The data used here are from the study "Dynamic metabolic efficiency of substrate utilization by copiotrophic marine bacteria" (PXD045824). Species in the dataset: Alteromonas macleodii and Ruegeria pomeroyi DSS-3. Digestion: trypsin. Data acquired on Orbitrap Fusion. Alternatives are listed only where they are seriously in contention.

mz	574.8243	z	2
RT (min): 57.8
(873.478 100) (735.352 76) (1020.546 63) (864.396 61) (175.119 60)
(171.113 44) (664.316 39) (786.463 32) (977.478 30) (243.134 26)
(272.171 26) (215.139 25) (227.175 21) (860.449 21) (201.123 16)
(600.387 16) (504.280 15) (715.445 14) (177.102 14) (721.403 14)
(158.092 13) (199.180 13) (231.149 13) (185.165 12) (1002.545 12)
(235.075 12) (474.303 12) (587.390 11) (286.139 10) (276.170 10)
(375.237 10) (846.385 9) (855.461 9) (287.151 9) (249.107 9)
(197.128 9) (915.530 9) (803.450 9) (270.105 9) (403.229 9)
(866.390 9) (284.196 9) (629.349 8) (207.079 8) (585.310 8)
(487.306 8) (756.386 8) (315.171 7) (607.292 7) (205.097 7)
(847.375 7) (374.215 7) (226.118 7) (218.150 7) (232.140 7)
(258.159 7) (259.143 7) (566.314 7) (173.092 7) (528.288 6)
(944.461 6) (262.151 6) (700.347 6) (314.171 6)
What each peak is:
175.119	y1
374.215	y3
600.387	y5
873.478	y8
1020.546	y9
276.170	b2
158.092	y1-NH3
855.461	y8-H2O
1002.545	y9-H2O
258.159	b2-H2O
259.143	b2-NH3
566.314	precursor-NH3^2+
Ranking:
- KFSGELLQAR, 99%
Modifications: none
Elemental formula: C51H85N15O15
Bond coverage: 5 of 9
From protein: Uncharacterized protein (SPOA0088, Q5LLD9)
Neutral mass: 1147.634 Da
Order taken from the database: S3-E5, Q8-A9
Probable co-eluting peptide: AVIEAGNNFGR/2 at m/z 574.29, with b2 171.113, y2 232.140, b3 284.196, y5 607.292, y6 664.316, y7 735.352, y8 864.396, y9 977.478